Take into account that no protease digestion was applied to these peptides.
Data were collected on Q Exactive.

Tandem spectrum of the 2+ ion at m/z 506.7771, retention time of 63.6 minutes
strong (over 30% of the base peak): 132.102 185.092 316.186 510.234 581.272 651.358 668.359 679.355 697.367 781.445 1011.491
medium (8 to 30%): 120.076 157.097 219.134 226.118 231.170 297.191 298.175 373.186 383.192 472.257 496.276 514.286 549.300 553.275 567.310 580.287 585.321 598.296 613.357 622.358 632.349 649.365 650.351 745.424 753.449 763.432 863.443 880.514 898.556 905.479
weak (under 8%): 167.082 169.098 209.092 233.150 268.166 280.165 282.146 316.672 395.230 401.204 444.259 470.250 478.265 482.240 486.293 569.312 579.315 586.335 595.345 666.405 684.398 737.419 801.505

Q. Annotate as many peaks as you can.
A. {"y(1) +L": 132.102, "y(2) +S": 219.134, "y(3) +P": 316.186, "y(5) +AV": 486.293, "b(2) +QP": 226.118, "b(3) +F": 373.186, "b(6) +PGA": 598.296, "b(7) +V": 697.367, "y(3)-H2O": 298.175, "y(7)-H2O": 622.358, "b(2)-NH3": 209.092, "b(5)-NH3": 510.234, "b(6)-H2O": 580.287, "b(6)-NH3": 581.272, "b(7)-H2O": 679.355, "b(9)-H2O": 863.443, "internal PS-CO": 157.097, "internal PS-H2O": 167.082, "internal PS": 185.092, "internal AVP": 268.166, "internal PFPGAV": 569.312}

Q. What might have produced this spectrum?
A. {"QPFPGAVPSL": "very high"}

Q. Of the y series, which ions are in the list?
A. y1, y2, y3 and y5.